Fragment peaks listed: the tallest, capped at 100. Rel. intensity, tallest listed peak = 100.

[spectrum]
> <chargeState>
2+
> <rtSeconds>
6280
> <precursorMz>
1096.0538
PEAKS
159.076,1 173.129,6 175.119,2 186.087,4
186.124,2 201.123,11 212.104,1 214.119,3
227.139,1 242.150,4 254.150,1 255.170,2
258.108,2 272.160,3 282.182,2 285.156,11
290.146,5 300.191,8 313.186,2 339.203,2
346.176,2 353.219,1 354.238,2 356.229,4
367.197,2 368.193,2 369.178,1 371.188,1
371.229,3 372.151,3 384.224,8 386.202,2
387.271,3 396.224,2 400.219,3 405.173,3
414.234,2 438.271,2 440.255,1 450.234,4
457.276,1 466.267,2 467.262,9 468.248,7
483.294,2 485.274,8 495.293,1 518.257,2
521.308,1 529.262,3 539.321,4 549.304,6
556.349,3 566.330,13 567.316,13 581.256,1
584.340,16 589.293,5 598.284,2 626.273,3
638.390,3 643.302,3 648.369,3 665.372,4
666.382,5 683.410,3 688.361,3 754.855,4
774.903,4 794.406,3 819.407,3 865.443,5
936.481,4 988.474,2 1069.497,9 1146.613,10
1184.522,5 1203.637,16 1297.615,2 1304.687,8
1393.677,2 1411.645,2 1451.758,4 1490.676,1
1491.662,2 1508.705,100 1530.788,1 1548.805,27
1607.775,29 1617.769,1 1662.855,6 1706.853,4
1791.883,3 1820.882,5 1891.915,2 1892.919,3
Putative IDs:
#1 SALQENPFTGPLAAEYDVLR - tentative
#2 SALQENPFTGPIAAEYDVLR - tentative
Measured neutral mass: 2190.093 Da
Peak annotations for the leading candidate: 175.119 -> y1, 387.271 -> y3, 794.406 -> y6, 865.443 -> y7, 936.481 -> y8, 1146.613 -> y10, 1203.637 -> y11, 1304.687 -> y12, 1451.758 -> y13, 1548.805 -> y14, 774.903 -> y14 2+, 1662.855 -> y15, 1791.883 -> y16, 159.076 -> b2, 272.160 -> b3, 400.219 -> b4, 529.262 -> b5, 643.302 -> b6, 988.474 -> b9, 485.274 -> y4-NH3, 1530.788 -> y14-H2O, 254.150 -> b3-H2O, 626.273 -> b6-NH3, 282.182 -> int PLA, 313.186 -> int ALQ, 339.203 -> int GPLA, 346.176 -> int PFT, 353.219 -> int PLAA, 372.151 -> int QEN

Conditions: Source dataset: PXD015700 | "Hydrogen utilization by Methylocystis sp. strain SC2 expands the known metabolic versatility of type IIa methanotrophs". Origin (species): Methylocystis hydrogenophila. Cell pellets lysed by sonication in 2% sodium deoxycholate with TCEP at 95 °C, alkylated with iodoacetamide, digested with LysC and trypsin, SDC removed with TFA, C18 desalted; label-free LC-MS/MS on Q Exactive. Recorded for this sample: strain: SC2; material: cells. Proteolysis was carried out with trypsin. The mass spectrometer used for acquisition was Q Exactive.